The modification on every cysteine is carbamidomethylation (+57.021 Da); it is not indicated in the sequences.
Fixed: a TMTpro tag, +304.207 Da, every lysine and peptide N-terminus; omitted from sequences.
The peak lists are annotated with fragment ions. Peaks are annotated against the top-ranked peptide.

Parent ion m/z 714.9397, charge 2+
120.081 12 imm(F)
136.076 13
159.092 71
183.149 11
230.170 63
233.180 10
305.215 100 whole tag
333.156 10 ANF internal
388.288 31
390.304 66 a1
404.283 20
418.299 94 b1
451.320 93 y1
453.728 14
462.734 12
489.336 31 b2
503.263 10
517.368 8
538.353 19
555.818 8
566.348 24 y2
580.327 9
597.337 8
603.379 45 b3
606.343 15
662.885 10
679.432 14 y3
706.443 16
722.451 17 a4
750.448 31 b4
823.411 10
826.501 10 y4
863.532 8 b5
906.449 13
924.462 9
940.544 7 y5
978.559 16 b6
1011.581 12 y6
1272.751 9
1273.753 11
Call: IANFLDK, probability 99%
Molecular formula: C54[13C]14H111N11[15N]4O17; Precursor error: +1.0 ppm; Bond coverage: 6 of 6; Organism: Rattus norvegicus; Neutral mass: 1427.865 Da

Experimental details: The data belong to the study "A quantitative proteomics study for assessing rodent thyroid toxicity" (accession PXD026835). Organism(s): Rattus norvegicus. Tissue lysed in RIPA buffer with inhibitors; SP3 digestion with trypsin; TMTpro 16-plex labelling; two fractions; nano-LC (UltiMate 3000, NanoMate ESI) on Q Exactive HF, top-15 data-dependent acquisition. The enzyme used for digestion was trypsin. The peptide ions were fragmented by HCD; the mass spectrometer was Q Exactive HF.